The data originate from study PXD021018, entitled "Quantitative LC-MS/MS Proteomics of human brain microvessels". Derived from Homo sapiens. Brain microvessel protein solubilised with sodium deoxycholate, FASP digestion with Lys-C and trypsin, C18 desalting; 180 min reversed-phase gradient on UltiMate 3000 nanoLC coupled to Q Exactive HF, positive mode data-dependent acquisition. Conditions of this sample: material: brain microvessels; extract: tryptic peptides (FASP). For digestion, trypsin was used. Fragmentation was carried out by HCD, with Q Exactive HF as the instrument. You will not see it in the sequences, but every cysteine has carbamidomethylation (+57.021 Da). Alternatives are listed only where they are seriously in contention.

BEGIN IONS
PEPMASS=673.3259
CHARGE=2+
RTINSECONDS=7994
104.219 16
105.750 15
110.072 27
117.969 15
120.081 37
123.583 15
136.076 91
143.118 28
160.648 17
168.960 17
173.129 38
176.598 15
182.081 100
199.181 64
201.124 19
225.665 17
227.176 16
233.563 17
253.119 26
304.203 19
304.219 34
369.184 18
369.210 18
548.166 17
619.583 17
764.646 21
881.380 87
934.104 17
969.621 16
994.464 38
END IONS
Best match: LHEWEDALVAY
Match confidence: favoured
Explained peaks:
y1 182.081
y2 253.119
b7 881.380
b8 994.464
immonium H 110.072
immonium Y 136.076